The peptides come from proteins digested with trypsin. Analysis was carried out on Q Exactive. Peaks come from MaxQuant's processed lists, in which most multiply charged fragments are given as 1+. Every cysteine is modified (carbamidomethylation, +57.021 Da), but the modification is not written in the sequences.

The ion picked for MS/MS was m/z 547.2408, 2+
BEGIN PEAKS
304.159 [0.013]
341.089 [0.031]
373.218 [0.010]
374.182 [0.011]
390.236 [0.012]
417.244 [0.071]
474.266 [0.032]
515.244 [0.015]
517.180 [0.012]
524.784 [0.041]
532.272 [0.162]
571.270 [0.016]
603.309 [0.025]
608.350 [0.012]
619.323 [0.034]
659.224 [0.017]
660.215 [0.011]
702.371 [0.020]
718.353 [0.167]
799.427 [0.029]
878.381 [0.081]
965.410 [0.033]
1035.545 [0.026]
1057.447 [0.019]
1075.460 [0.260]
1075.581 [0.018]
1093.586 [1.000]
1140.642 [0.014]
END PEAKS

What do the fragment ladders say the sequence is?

Given a precursor m/z of 547.2408 and a charge of 2+, the neutral mass equals 1092.467 Da.

y series | from C-terminus | start H2O + H+ (19.018):
y2 304.159: +285.141 = a gap, perhaps E + R, or V + W
y3 417.244: +113.085 = L/I
y4 532.272: +115.028 = D
y5 718.353: +186.081 = W
y6 878.381: +160.028 = C(+57.02)
y7 965.410: +87.029 = S
Delta (MH+ - last y): 128.06 = Q

So far the sequence reads QSCWDL[gap 285.141], with masses in place of the unread parts. Read L as L or I.

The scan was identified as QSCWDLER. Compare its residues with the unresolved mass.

ER accounts for the 285.141 gap (calc. 285.144).
Peptide mass: 1092.466 Da (calculated).

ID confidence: secure, 99%
What each peak is: 304.159 [y2], 417.244 [y3], 515.244 [y4-NH3], 532.272 [y4], 659.224 [b5-H2O], 660.215 [b5-NH3], 718.353 [y5], 878.381 [y6], 965.410 [y7]